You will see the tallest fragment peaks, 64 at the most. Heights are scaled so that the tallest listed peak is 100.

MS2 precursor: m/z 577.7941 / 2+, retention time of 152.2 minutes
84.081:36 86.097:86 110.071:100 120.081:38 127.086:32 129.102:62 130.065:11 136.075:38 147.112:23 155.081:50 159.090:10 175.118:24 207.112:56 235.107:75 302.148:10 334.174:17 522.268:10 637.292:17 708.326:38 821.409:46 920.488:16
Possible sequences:
1. AYVLADFAER 99%
Mods: none | Elemental formula: C53H79N13O16 | Theoretical neutral mass: 1153.5768 Da | Bonds covered: 6 of 9 | From protein: Glycine--tRNA ligase beta subunit (glyS, Q88RR9) | Residues: 208-217 | Neutral mass: 1153.574 Da
Fragment ions:
175.118  y1
522.268  y4
637.292  y5
708.326  y6
821.409  y7
920.488  y8
235.107  b2
334.174  b3
207.112  a2
86.097  L/I immonium
120.081  F immonium
136.075  Y immonium

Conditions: The biological source of the sample is Pseudomonas putida KT2440. The sample: strain: PaW85 (KT2440 isogenic); material: whole cells; genotype: truA deletion; medium: M9 glucose + casamino acids; time: mid-log phase. Digestion was done with trypsin. MS used: LTQ Orbitrap XL.